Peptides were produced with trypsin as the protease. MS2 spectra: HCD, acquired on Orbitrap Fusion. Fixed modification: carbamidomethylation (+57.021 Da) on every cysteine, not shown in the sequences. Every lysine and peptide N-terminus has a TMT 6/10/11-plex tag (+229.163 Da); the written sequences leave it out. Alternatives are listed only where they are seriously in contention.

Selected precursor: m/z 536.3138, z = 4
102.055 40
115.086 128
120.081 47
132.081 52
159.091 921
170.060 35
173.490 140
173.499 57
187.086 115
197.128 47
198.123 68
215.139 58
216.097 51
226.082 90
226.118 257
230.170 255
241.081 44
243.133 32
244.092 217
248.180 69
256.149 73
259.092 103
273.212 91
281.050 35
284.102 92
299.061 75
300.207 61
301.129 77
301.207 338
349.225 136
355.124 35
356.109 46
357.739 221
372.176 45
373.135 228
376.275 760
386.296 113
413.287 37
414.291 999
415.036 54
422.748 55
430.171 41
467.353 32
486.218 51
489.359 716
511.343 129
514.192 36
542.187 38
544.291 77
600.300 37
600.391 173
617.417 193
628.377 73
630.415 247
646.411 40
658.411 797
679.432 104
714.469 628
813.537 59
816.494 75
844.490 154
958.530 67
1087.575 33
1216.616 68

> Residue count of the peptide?
14 residues.

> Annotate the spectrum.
{"y1": 376.275, "y2": 489.359, "y3": 617.417, "y4": 714.469, "y4++": 357.739, "y5": 813.537, "b1": 301.207, "b2": 414.291, "b3": 511.343, "b4": 658.411, "b5": 844.490, "b6": 958.530, "b7": 1087.575, "b8": 1216.616, "y3-NH3": 600.391, "y4-NH3++": 349.225, "a1": 273.212, "a2": 386.296, "a4": 630.415, "a5": 816.494, "VP internal": 197.128, "PQ-CO internal": 198.123, "EI-CO internal": 215.139, "NE-CO internal": 216.097, "NE-H2O internal": 226.082, "PQ internal": 226.118, "EE-H2O internal": 241.081, "EI internal": 243.133, "NE internal": 244.092, "EE internal": 259.092, "WN internal": 301.129, "NEE-H2O internal": 355.124, "EEI internal": 372.176, "NEE internal": 373.135, "WNE internal": 430.171, "NEEI internal": 486.218, "LPFW internal": 544.291, "imm(E)": 102.055, "imm(F)": 120.081, "imm(W)": 159.091, "cleaved tag": 230.170}

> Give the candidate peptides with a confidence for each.
ALPFWNEEIVPQIK, 99%

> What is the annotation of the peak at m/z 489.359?
m/z 489.359 is labelled y2, which refers to the last 2 residues (IK), charge 1+.

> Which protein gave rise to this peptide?
Phosphoglycerate mutase (PGAM1, A0A8D0Z3F2), residues 163 to 176.

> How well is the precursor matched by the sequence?
Against the calculated m/z of 536.3145, the error is -1.4 ppm.